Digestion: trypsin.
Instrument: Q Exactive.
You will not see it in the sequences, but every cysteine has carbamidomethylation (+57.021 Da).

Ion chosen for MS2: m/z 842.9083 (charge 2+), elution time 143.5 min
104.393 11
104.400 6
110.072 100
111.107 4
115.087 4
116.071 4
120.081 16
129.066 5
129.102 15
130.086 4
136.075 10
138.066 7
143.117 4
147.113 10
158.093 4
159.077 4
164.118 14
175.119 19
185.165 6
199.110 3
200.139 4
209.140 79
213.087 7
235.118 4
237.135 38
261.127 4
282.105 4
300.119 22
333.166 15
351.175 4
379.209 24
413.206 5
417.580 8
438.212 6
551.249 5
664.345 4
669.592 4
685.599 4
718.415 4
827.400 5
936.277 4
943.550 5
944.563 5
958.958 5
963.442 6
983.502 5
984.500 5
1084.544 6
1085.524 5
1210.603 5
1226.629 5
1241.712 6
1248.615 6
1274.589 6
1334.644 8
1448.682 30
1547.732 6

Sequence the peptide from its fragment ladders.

The precursor's neutral mass is 1683.802 Da, given m/z 842.9083 and charge 2+.

For the y series, read from the C-terminus and start from water plus a proton (19.018):
y1 175.119: +156.101 = R
y3 379.209: +204.090 = a gap that fits F + G (order open)
y5 551.249: +172.040 = a gap that fits D + G (order open)
y6 664.345: +113.096 = L/I
y7 827.400: +163.055 = Y
y? 983.502: +156.102 = a gap that fits R, or G + V (order open)
y? 1084.544: +101.042 = T
y? 1334.644: +250.100 = a gap that fits S + Y (order open)
y? 1448.682: +114.038 = N
y? 1547.732: +99.050 = V
How far from the last y ion to MH+? 137.08 = H

b series, N-terminal end first, starting from the mass of a proton (1.007):
b2 237.135: +236.128 = a gap that fits H + V (order open)
b3 351.175: +114.040 = N
b4 438.212: +87.037 = S

From b 438.212, y 1084.544 and the neutral mass: 163.06 = Y

The steps fix HVNSYT[156.102]YL[172.040][204.090]R, where a mass stands for residues that they leave open. Each L may be isoleucine.

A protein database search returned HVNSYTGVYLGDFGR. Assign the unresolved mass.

- GV: calculated 156.090, observed 156.102
- GD: calculated 172.048, observed 172.040
- FG: calculated 204.090, observed 204.090
Whole peptide: calculated 1683.801 Da, measured 1683.802.

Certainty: secure, 99%
Ions assigned:
ion	m/z
y1	175.12
y3	379.21
y5	551.25
y6	664.35
y7	827.40
y9	983.50
y10	1084.54
y12	1334.64
y13	1448.68
y14	1547.73
b2	237.14
b3	351.18
b4	438.21
y1-NH3	158.09
b3-H2O	333.17
a2	209.14
int(TG)	159.08
imm H	110.07
imm F	120.08
imm Y	136.08
y9 13C	984.50